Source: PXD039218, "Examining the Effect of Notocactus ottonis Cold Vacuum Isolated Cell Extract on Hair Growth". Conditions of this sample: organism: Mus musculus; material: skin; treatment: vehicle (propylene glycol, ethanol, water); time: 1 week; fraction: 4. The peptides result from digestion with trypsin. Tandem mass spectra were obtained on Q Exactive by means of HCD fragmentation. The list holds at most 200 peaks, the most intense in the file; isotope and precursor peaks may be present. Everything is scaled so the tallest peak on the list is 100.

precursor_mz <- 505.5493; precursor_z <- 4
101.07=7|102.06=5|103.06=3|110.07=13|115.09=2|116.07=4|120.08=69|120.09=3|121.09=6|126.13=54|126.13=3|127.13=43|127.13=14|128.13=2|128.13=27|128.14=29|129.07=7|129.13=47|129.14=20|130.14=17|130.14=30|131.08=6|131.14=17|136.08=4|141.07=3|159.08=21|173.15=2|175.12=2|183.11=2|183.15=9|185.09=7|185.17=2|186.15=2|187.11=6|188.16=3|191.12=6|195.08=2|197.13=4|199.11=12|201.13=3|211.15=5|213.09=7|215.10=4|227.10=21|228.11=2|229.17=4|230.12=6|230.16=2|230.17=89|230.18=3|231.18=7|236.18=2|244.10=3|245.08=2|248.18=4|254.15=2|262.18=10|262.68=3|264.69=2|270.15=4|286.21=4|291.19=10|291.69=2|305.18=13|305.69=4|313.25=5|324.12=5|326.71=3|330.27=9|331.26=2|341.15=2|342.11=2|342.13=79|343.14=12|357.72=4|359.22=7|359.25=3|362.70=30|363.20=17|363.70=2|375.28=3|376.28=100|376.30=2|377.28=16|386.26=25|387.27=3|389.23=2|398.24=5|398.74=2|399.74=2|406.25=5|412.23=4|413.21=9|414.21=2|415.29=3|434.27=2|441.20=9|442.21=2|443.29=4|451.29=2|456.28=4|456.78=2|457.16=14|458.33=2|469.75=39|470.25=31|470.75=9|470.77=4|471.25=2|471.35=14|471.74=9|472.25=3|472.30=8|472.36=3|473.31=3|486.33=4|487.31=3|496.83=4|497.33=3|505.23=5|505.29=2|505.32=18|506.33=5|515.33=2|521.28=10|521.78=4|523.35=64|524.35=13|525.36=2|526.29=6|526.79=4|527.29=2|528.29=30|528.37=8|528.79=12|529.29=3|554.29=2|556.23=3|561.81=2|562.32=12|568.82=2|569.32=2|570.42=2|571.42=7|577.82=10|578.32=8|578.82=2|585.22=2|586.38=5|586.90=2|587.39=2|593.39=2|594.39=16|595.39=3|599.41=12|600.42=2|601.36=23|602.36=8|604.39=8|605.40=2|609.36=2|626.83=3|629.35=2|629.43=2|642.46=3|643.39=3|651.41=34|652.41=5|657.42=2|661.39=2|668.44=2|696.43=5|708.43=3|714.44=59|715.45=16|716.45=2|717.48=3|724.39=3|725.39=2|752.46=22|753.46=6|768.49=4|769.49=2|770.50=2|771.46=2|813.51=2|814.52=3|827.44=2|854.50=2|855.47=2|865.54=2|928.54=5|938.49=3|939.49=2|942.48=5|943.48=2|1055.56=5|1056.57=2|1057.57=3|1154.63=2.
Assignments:
101.07 internal GA-CO
102.06 E immonium
120.08 F immonium
121.09 F immonium M+1
126.13 tag reporter
126.13 tag reporter
127.13 tag reporter
127.13 tag reporter
128.13 tag reporter
128.13 tag reporter
128.14 tag reporter
129.07 internal GA
129.13 tag reporter
129.14 tag reporter
130.14 tag reporter
130.14 tag reporter
131.08 internal TG-CO
131.14 tag reporter
141.07 internal TG-H2O
159.08 internal TG
185.09 internal DP-CO
187.11 internal DV-CO
199.11 internal PE-CO
213.09 internal DP
215.10 internal DV
227.10 internal PE
228.11 internal PE M+1
230.12 internal TGA
230.17 cleaved tag
231.18 cleaved tag M+1
236.18 b2++
244.10 internal GAD
245.08 internal ED
262.18 y2++
262.68 y2++ M+1
264.69 b3++
324.12 internal DPE-H2O
341.15 internal GADP
342.13 internal DPE
343.14 internal DPE M+1
357.72 b5++
359.25 y1-NH3
376.28 y1
377.28 y1 M+1
406.25 b6++
415.29 internal K(+229.16)G
441.20 internal PEDV
442.21 internal PEDV M+1
457.16 internal DPED
470.77 b7++
471.35 b2
486.33 internal K(+229.16)GA
523.35 y2
524.35 y2 M+1
525.36 y2 M+2
528.29 b8++
528.37 b3
528.79 b8++ M+1
529.29 b8++ M+2
554.29 internal PEDVI
568.82 b9-H2O++
569.32 b9-H2O++ M+1
571.42 a4
577.82 b9++
578.32 b9++ M+1
578.82 b9++ M+2
594.39 y3
595.39 y3 M+1
599.41 b4
600.42 b4 M+1
601.36 internal K(+229.16)GAD
602.36 internal K(+229.16)GAD M+1
651.41 y4
652.41 y4 M+1
696.43 b5-H2O
714.44 b5
715.45 b5 M+1
716.45 b5 M+2
752.46 y5
753.46 y5 M+1
865.54 y6
1055.56 b8
1056.57 b8 M+1
1154.63 b9
Hits:
1. LK(+229.16)GADPEDVITGAFK(+229.16), 99%
Formula: C86[13C]8H153N19[15N]2O27; Theoretical neutral mass: 2018.1454 Da; Mass error: +11.2 ppm; Matched intensity: 69%; Backbone bonds with an ion: 13 of 14; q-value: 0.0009; Precursor neutral mass: 2018.168 Da; Order not fixed by the main ion series: L1-K2